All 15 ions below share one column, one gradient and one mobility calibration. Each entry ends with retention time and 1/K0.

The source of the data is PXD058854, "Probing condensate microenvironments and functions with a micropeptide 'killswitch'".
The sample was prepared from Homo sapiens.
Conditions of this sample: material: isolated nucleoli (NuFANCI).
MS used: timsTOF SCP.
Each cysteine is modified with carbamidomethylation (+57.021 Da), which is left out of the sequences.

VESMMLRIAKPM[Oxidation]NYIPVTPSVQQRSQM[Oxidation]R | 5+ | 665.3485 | 43.9 min | 0.922
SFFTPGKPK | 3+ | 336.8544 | 21.4 min | 0.703
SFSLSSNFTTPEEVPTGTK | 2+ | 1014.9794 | 40.6 min | 1.161
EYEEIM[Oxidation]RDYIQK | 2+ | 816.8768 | 23.1 min | 1.043
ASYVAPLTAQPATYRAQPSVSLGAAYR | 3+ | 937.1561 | 39.4 min | 1.036
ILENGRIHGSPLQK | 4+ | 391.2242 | 20.0 min | 0.743
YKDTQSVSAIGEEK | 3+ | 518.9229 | 16.6 min | 0.781
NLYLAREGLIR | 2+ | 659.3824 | 33.1 min | 0.982
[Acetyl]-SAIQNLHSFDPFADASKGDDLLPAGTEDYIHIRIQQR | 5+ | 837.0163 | 54.4 min | 1.023
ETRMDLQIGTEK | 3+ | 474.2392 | 25.2 min | 0.752
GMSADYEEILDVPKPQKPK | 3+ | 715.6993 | 36.4 min | 0.884
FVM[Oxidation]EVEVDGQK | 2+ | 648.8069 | 23.2 min | 0.939
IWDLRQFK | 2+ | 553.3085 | 35.9 min | 0.883
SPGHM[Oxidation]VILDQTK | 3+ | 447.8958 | 16.9 min | 0.720
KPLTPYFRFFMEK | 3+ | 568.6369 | 43.2 min | 0.848